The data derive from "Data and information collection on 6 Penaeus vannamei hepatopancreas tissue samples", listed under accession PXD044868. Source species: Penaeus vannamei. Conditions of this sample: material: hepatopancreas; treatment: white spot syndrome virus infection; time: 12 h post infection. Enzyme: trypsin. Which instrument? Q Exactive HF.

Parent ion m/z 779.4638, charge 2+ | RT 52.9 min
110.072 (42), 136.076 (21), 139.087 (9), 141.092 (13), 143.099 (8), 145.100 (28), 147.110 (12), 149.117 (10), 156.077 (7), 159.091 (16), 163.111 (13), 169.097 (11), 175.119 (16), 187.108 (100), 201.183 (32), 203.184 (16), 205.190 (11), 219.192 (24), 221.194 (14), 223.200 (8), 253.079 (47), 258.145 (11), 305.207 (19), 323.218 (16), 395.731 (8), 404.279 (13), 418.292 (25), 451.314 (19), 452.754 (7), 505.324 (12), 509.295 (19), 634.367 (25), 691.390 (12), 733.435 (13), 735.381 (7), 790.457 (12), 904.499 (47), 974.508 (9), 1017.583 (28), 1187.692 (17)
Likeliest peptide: (+304.21)-TVEGVNIIGLAPA (very strong)
Theoretical neutral mass: 1556.9081 Da; Precursor error: +3.2 ppm; Explained intensity: 35%; Bonds covered: 9 of 12; Species: Penaeus vannamei; Measured neutral mass: 1556.913 Da; Specificity: one end was not made by the enzyme
Fragment assignments: y2 (187.108) | b6 (904.499) | b7 (1017.583) | b3 (634.367) | b9 (1187.692) | b5 (790.457) | b4 (691.390) | b2 (505.324) | y2-H2O (169.097) | y3 (258.145)